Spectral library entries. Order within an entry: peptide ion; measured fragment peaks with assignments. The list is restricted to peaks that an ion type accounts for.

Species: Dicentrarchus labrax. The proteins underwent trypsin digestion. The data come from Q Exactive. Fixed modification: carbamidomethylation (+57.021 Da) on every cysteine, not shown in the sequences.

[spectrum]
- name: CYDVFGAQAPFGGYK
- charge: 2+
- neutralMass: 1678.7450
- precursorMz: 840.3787
|| mz || int || assignment ||
|| 120.081 || 734 || Imm-F ||
|| 133.043 || 510 || a1 ||
|| 136.076 || 690 || Imm-Y ||
|| 147.112 || 168 || y1 ||
|| 205.097 || 167 || internal FG ||
|| 296.106 || 635 || a2 ||
|| 324.101 || 228 || b2 ||
|| 439.128 || 999 || b3 ||
|| 538.196 || 173 || b4 ||
|| 668.340 || 736 || y6 ||
|| 739.377 || 313 || y7 ||
|| 995.494 || 326 || y10 ||
|| 1142.566 || 340 || y11 ||
|| 1241.622 || 152 || y12 ||
Estimated probability: 0.99

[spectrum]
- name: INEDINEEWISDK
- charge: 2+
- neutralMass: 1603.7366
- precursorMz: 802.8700
|| mz || int || assignment ||
|| 129.102 || 301 || y1-H2O ||
|| 130.086 || 294 || y1-NH3 ||
|| 147.113 || 369 || y1 ||
|| 159.091 || 179 || Imm-W ||
|| 200.139 || 181 || a2 ||
|| 211.108 || 290 || b2-NH3 ||
|| 216.097 || 162 || internal NE-CO ||
|| 226.082 || 162 || internal NE-H2O ||
|| 228.134 || 999 || b2 ||
|| 244.092 || 663 || internal NE ||
|| 262.140 || 231 || y2 ||
|| 340.150 || 293 || b3-NH3 ||
|| 349.171 || 857 || y3 ||
|| 359.119 || 517 || internal NED ||
|| 373.135 || 165 || internal NEE ||
|| 455.177 || 341 || b4-NH3 ||
|| 462.256 || 462 || y4 ||
|| 472.203 || 391 || b4 ||
|| 648.333 || 600 || y5 ||
|| 777.373 || 332 || y6 ||
|| 906.417 || 304 || y7 ||
|| 1020.463 || 987 || y8 ||
|| 1133.546 || 362 || y9 ||
|| 1377.617 || 279 || y11 ||
Estimated probability: 0.90